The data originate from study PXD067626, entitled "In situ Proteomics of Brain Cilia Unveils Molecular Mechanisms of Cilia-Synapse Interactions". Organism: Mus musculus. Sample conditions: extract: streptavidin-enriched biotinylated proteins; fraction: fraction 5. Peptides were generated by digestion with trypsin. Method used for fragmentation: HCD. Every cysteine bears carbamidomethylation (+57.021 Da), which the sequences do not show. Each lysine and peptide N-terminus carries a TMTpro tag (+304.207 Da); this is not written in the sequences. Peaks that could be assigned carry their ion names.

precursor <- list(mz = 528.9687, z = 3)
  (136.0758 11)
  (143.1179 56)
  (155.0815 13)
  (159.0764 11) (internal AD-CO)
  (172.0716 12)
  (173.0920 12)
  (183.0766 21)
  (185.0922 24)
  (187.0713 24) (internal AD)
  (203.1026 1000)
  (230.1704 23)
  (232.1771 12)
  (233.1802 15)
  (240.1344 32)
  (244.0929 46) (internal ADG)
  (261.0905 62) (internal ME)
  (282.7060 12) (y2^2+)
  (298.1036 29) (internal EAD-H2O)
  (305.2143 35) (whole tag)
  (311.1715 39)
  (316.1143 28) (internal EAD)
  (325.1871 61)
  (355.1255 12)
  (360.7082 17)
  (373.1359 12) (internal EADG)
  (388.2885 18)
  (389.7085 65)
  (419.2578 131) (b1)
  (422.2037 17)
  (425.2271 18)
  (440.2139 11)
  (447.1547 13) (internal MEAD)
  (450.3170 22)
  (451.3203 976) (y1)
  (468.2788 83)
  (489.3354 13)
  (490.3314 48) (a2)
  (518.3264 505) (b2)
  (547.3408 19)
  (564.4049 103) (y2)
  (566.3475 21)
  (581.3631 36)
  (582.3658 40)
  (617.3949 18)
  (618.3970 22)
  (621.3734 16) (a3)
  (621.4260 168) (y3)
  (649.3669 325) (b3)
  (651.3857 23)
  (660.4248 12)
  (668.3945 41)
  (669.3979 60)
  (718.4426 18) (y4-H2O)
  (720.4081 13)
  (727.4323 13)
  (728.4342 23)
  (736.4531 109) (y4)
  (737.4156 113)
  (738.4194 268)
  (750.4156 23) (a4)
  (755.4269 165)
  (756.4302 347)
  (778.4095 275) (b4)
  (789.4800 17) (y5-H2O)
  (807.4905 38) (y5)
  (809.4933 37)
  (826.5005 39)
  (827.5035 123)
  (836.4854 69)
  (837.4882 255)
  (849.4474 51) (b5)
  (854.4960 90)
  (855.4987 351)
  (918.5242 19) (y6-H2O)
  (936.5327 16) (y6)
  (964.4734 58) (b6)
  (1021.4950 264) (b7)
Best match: NVMEADGIK
Confidence: 0.99
Other contenders: none in contention
Mods: only the fixed ones; Explained intensity: 47%; Cleavages seen: 8 of 8; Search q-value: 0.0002; Precursor neutral mass: 1583.884 Da